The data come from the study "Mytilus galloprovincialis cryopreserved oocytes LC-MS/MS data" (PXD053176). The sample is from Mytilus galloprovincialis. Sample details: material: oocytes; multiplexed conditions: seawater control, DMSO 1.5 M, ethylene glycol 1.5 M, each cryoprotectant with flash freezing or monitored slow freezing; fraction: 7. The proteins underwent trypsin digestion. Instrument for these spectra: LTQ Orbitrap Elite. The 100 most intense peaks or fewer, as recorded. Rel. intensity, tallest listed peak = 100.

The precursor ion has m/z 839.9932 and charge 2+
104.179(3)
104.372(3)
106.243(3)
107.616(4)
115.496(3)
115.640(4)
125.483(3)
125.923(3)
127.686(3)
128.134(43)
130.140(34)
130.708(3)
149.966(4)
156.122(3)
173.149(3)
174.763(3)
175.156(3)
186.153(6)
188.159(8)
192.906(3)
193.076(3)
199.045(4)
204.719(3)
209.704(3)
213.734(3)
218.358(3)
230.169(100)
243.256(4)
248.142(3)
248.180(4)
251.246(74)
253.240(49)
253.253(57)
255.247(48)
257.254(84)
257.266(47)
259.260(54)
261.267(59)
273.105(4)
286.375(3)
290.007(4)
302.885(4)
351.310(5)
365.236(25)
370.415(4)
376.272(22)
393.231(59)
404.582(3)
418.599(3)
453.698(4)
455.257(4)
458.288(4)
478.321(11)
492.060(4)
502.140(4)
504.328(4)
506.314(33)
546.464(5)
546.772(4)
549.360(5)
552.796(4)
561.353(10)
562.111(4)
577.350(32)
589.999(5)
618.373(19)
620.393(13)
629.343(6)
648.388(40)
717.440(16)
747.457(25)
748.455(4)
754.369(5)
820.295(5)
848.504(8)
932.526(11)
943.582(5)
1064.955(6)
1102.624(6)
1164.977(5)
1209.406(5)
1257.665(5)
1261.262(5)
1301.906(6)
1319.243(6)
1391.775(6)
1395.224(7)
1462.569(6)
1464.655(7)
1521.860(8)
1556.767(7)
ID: [+229.1629]-YIAAVTNVGGQK[+229.1629]
Probability correct: 99%
PTMs: a TMT 6/10/11-plex tag on the N-terminus and a TMT 6/10/11-plex tag on K12
Elemental formula: C70[13C]8H129N17[15N]2O21
Theoretical neutral mass: 1677.9820 Da
Share of listed intensity explained: 41%
Bond coverage: 11 of 11
Species: Mytilus galloprovincialis
Measured neutral mass: 1677.972 Da
Order taken from the database: none
Assigned peaks: tag ion 230.17, b1 393.23, tag reporter 128.13, b4 648.39, tag reporter 130.14, b2 506.31, b3 577.35, a1 365.24, b5 747.46, y1 376.27, y4 618.37, y5 717.44, a4 620.39, a2 478.32, y7 932.53, y3 561.35, b6 848.50, y9 1102.62, a3 549.36, y2 504.33, b5 iso1 748.46